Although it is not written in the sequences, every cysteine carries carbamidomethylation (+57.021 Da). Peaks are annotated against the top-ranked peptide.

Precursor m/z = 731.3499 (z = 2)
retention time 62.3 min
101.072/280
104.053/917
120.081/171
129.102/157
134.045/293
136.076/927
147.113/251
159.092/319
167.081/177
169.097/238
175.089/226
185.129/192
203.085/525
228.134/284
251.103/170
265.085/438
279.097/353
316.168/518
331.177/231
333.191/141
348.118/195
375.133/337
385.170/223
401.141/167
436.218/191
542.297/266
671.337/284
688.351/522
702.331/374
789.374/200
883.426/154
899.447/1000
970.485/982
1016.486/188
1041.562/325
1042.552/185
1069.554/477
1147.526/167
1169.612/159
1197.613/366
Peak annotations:
101.072 Imm-Q
104.053 Imm-M
120.081 Imm-F
134.045 y(1)
228.134 int. VQ
265.085 y(2)
375.133 y(3)-H2O
542.297 b(4)
671.337 b(5)
899.447 b(7)
970.485 b(8)
1041.562 a(9)
1069.554 b(9)
1169.612 a(10)
1197.613 b(10)
Top hit: R(+10)FLDELDAVQMD (secure, 99%)
Monoisotopic mass: 1460.6845 Da
Precursor mass error: +0.5 ppm
Backbone bonds with an ion: 7 of 11
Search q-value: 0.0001
Protein match: DNA-directed RNA polymerases I and III subunit RPAC1 (POLR1C, O15160)
Location: 335-346
Protein's organism: Homo sapiens
Residues whose order the peaks leave open: R1-D4, L6-D7

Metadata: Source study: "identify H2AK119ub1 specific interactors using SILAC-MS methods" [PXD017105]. The sample was obtained from Homo sapiens. Recorded for this sample: strain: HEK293T; material: nuclear extract pull-down; extract: mononucleosome pull-down, in-gel digest; bait: H2AK119ub1 mononucleosome and unmodified H2A mononucleosome mixed. Digestion was done with trypsin. MS/MS on Q Exactive, fragmentation by HCD.